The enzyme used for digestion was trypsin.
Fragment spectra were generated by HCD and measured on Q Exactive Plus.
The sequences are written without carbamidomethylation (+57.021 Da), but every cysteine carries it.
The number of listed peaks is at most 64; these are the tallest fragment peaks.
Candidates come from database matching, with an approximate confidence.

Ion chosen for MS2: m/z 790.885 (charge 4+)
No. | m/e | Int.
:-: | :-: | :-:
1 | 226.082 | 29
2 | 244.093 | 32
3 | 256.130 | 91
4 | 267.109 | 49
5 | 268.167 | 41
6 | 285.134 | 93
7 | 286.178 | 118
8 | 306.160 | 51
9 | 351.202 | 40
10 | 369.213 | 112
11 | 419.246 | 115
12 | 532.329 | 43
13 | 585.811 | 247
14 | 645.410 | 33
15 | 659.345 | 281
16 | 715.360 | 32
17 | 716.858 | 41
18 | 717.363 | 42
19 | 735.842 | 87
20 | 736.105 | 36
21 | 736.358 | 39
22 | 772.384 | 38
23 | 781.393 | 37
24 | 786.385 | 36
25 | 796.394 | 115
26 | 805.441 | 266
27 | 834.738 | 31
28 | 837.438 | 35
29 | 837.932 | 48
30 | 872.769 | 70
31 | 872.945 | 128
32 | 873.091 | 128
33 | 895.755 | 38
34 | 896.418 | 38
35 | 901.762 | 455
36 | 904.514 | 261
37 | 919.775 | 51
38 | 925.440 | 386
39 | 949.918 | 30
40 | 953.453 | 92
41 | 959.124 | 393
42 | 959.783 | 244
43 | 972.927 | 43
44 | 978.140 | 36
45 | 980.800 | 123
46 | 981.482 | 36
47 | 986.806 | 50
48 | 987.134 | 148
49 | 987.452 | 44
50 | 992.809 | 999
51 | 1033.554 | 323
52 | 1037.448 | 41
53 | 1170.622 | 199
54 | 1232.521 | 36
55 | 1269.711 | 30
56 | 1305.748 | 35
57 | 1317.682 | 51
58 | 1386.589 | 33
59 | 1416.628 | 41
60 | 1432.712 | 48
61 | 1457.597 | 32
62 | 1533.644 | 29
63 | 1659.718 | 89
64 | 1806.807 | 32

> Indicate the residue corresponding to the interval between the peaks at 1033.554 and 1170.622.
Spacing 137.068 -> histidine (H), residue mass 137.059.

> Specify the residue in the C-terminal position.
Arginine, symbol R.

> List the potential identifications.
AITTASNDQDRQDAIQDFHEVCLILMR, almost certain

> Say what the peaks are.
306.160 is y2 | 419.246 is y3 | 532.329 is y4 | 645.410 is y5 | 805.441 is y6 | 904.514 is y7 | 1033.554 is y8 | 1170.622 is y9 | 585.811 is y9^2+ | 1317.682 is y10 | 1432.712 is y11 | 716.858 is y11^2+ | 837.438 is y13^2+ | 872.945 is y14^2+ | 715.360 is y17^3+ | 796.394 is y19^3+ | 834.738 is y20^3+ | 901.762 is y22^3+ | 925.440 is y23^3+ | 959.124 is y24^3+ | 992.809 is y25^3+ | 286.178 is b3 | 659.345 is b7 | 1416.628 is b13 | 772.384 is y12-17^2+ | 268.167 is b3-18 | 369.213 is b4-18 | 987.452 is b18-17^2+ | 786.385 is precursor-18^4+ | 244.093 is internal DQ | 267.109 is internal HE | 285.134 is internal FH | 717.363 is y11^2+ iso1

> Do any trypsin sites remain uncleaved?
It contains 1, located after R11.